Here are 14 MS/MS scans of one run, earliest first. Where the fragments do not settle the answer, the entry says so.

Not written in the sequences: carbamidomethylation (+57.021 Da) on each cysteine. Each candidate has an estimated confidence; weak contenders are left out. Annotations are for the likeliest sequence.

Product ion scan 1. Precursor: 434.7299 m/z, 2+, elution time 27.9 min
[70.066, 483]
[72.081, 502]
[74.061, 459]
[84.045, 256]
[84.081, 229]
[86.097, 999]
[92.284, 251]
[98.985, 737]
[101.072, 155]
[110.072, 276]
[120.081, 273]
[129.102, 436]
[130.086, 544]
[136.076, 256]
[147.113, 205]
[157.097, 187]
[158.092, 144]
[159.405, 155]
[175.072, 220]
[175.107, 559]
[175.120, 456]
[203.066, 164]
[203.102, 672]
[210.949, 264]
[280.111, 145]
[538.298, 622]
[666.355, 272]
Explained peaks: none made
Proposed peptide: unassigned
Neutral mass: 867.445 Da

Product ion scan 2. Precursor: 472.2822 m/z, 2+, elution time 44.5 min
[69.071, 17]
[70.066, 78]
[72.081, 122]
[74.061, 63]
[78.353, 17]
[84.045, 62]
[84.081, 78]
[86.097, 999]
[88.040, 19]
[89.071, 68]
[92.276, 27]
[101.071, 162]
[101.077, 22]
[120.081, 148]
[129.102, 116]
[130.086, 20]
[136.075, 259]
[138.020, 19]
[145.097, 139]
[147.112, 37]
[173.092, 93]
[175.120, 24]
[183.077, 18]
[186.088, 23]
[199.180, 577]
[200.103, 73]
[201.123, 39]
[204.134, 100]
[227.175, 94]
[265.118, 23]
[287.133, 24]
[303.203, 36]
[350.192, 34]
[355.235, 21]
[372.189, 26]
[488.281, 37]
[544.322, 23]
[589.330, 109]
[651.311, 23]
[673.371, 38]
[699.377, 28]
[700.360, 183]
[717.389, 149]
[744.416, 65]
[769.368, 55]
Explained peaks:
147.112: y1 +K
204.134: y2 +G
303.203: y3 +V
488.281: y5 +GQ
589.330: y6 +T
717.389: y7 +Q
227.175: b2 +LI
355.235: b3 +Q
129.102: y1-H2O
130.086: y1-NH3
699.377: y7-H2O
700.360: y7-NH3
350.192: y7-H2O 2+
199.180: a2
186.088: GQ internal
287.133: QTG internal
72.081: imm(V)
74.061: imm(T)
84.045: imm(Q-NH3)
84.081: imm(K-NH3)
86.097: imm(L/I)
101.071: imm(Q)
Proposed peptide: LIQTGQVGK
Estimated confidence: 90%
PTMs: none
Precursor error: +0.0 ppm
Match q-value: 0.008
Neutral mass: 942.550 Da

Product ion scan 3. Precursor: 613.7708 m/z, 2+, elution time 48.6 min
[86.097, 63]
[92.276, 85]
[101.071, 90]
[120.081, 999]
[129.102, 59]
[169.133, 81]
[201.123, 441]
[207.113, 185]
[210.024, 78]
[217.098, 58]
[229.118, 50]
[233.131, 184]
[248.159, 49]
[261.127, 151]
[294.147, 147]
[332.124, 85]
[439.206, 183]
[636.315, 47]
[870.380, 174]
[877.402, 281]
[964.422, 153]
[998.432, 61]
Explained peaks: none made
Proposed peptide: unassigned
Neutral mass: 1225.527 Da

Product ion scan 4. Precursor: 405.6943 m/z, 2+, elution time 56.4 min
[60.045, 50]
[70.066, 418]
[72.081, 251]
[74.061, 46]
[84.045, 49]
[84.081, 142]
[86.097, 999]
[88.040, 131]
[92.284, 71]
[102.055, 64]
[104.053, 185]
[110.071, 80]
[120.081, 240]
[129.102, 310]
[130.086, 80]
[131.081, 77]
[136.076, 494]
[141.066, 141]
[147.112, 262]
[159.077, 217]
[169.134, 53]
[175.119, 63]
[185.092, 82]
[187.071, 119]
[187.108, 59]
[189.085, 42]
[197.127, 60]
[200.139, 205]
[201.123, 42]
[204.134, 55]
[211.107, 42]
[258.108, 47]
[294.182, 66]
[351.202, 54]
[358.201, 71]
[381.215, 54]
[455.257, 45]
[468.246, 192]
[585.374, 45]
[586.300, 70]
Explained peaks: none made
Proposed peptide: unidentified
Neutral mass: 809.374 Da

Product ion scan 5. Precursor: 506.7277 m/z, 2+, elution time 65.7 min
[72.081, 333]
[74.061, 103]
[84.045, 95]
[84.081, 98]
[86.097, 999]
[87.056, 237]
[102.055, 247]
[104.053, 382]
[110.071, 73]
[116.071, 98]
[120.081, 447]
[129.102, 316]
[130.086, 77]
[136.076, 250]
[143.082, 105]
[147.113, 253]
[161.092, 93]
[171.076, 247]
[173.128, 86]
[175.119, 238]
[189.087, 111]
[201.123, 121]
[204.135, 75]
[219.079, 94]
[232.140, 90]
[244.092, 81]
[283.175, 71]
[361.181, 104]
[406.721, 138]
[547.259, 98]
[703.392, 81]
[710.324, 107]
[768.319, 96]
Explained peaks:
175.119: y1 +R
232.140: y2 +G
361.181: y3 +E
547.259: y4 +W
710.324: y5 +Y
189.087: b2 +ST
171.076: b2-H2O
161.092: a2
74.061: imm(T)
84.045: imm(E-H2O)
87.056: imm(N)
102.055: imm(E)
136.076: imm(Y)
Proposed peptide: STNYWEGR
Estimated confidence: 95%
PTMs: none
Precursor error: -0.2 ppm
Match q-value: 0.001
Neutral mass: 1011.441 Da

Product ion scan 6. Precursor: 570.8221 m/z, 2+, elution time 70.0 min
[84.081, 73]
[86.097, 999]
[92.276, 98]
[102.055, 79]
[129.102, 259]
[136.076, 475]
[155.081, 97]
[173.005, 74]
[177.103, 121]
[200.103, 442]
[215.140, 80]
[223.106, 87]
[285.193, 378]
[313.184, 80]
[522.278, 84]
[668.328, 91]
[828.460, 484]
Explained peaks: none made
Proposed peptide: none found
Neutral mass: 1139.630 Da

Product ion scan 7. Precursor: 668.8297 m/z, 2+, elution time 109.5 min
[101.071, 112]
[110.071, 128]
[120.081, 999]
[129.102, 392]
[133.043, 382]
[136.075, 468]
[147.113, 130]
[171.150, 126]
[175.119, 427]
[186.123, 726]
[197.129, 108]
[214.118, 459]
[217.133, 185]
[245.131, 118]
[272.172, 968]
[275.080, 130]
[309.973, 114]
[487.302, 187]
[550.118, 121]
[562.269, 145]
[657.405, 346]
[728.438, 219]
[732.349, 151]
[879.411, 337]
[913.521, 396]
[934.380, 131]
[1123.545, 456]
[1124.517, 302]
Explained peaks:
147.113: y1 +K
732.349: y6
879.411: y7 +F
1123.545: y9 +PF
562.269: y9 2+
214.118: b2 +NV
129.102: y1-H2O
186.123: a2
101.071: imm(Q)
120.081: imm(F)
Proposed peptide: NVPFFAQEQEK
Estimated confidence: 85%
PTMs: none
Precursor error: -0.8 ppm
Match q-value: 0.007
Neutral mass: 1335.645 Da

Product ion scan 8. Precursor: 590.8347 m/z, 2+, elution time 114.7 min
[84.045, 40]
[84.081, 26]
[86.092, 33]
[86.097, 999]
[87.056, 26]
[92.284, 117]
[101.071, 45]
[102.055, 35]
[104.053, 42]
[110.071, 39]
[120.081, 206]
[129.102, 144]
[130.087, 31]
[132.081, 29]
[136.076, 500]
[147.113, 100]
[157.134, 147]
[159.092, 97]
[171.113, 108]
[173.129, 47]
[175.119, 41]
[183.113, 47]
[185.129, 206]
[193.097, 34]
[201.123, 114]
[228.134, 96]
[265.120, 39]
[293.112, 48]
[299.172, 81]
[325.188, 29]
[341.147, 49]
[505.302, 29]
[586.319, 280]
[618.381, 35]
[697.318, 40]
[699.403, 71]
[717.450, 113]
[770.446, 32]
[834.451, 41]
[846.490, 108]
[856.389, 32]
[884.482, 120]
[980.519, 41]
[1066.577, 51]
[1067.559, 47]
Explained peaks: none made
Proposed peptide: unknown
Neutral mass: 1179.655 Da

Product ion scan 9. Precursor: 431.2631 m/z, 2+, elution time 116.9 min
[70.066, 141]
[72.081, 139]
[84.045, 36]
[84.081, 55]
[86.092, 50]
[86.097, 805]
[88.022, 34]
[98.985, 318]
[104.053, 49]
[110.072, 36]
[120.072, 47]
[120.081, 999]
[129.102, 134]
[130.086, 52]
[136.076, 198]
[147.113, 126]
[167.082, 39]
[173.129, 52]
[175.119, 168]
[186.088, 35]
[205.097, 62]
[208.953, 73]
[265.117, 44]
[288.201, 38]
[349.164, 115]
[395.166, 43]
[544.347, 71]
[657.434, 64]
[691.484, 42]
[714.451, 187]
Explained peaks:
147.113: y1 +K
544.347: y5
657.434: y6 +L
714.451: y7 +G
205.097: b2 +FG
129.102: y1-H2O
130.086: y1-NH3
186.088: GQ internal
72.081: imm(V)
84.045: imm(Q-NH3)
84.081: imm(K-NH3)
86.097: imm(L/I)
120.081: imm(F)
Proposed peptide: FGLGQVIK
Estimated confidence: 80%
Neutral mass: 860.512 Da

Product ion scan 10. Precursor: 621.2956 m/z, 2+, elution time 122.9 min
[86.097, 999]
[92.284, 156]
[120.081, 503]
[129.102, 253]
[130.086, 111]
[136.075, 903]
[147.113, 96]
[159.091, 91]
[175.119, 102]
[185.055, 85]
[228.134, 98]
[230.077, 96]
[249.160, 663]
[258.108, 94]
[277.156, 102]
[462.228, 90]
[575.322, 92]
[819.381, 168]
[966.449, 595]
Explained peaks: none made
Proposed peptide: no reliable match
Neutral mass: 1240.577 Da

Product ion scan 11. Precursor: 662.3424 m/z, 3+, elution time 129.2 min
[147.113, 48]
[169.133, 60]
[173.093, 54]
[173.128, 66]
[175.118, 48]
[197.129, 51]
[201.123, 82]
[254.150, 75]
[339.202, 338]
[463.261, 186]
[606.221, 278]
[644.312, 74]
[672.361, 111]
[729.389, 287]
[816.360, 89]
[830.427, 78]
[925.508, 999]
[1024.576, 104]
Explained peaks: none made
Proposed peptide: no peptide assigned
Neutral mass: 1984.005 Da

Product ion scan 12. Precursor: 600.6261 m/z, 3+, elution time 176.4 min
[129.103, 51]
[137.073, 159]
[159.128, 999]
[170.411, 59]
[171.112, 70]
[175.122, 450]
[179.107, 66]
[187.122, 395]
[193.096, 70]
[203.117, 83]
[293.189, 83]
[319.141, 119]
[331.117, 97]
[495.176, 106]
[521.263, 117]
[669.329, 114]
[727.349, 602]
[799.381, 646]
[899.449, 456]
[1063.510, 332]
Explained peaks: none made
Proposed peptide: unknown
Neutral mass: 1798.856 Da

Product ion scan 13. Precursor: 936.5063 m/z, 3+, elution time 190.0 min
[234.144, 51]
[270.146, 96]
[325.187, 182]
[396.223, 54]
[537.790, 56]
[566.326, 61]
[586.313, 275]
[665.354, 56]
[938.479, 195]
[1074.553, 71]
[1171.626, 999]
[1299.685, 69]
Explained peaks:
234.144: y2 +SK
1074.553: y10
537.790: y10 2+
1171.626: y11 +P
586.313: y11 2+
1299.685: y12 +Q
270.146: b3-H2O
665.354: b7-H2O
325.187: PLN internal
396.223: PANI internal
566.326: PLNLQ internal
Proposed peptide: STVPANILSSTPLNLQPPLTESEALSK
Estimated confidence: 60%
Neutral mass: 2806.497 Da

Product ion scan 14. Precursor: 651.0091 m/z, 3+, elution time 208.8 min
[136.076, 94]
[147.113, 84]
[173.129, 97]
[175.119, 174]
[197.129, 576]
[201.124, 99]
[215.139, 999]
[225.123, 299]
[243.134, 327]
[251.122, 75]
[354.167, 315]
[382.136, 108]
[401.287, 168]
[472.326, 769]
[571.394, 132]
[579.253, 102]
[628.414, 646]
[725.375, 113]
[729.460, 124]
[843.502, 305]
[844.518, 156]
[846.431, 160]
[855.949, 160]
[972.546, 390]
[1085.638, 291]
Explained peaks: none made
Proposed peptide: none found
Neutral mass: 1950.005 Da

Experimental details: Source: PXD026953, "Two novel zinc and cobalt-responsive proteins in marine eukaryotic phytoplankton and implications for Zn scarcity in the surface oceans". Sample details: organism: Thalassiosira pseudonana; strain: CCMP1335; material: whole cells; treatment: zinc added (no cobalt); time: log phase; medium: EDTA-buffered trace metal seawater medium. Protease for the digest: trypsin. Mass spectrometer: Q Exactive.